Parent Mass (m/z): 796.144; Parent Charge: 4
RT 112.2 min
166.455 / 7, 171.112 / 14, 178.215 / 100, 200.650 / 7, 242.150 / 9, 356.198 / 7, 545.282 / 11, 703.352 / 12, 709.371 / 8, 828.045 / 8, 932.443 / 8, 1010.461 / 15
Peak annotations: 545.282: y6; 703.352: y8 +GT; 1010.461: y10 +C(cam)F; 171.112: b2 +AV; 242.150: b3 +A
Match: AVAFFLESIAMHDIIAAEK(gg)C(cam)FGTGAAGNR
Match confidence: low, 60%
Alternative assignments: none of these - low, 40%

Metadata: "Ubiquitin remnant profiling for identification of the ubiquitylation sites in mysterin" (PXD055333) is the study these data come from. The biological source of the sample is Homo sapiens. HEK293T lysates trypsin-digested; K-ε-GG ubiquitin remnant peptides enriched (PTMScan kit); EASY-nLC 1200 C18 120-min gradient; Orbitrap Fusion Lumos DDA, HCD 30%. Recorded for this sample: strain: HEK293T; material: cells; genotype: mysterin wild type overexpression; extract: K-ε-GG ubiquitin remnant peptide enrichment. Digestion of the proteins employed trypsin. The peptide ions were fragmented by HCD; the mass spectrometer was Orbitrap Fusion Lumos.